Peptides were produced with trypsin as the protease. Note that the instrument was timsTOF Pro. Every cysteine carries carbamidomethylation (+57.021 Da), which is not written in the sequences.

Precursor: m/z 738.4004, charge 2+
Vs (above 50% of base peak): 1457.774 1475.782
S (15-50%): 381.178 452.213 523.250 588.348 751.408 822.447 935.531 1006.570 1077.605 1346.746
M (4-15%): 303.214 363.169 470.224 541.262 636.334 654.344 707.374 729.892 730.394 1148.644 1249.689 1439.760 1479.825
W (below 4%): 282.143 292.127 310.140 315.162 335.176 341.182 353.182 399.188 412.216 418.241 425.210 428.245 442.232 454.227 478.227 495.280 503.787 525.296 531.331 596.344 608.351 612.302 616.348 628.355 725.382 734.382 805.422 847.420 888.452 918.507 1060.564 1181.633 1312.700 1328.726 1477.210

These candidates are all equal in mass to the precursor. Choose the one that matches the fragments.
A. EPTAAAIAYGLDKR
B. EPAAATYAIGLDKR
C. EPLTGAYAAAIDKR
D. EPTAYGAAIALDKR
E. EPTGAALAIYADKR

A, i.e. EPTAAAIAYGLDKR.

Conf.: very strong
Explained peaks: 292.127 [internal AYG]; 303.214 [y2+]; 310.140 [b3-H2O+]; 341.182 [internal PTAA]; 381.178 [b4-H2O+]; 399.188 [b4+]; 412.216 [internal PTAAA]; 418.241 [y3+]; 442.232 [a5+]; 452.213 [b5-H2O+]; 470.224 [b5+]; 495.280 [y9-NH3++]; 503.787 [y9++]; 523.250 [b6-H2O+]; 541.262 [b6+]; 588.348 [y5+]; 616.348 [y12-H2O++]; 636.334 [b7-H2O+]; 654.344 [b7+]; 707.374 [b8-H2O+]; 725.382 [b8+]; 734.382 [y6-NH3+]; 751.408 [y6+]; 805.422 [y7-NH3+]; 822.447 [y7+]; 888.452 [b9+]; 918.507 [y8-NH3+]; 935.531 [y8+]; 1006.570 [y9+]; 1077.605 [y10+]; 1148.644 [y11+]; 1249.689 [y12+]; 1328.726 [y13-H2O+]; 1346.746 [y13+]; 1475.782 [precursor+]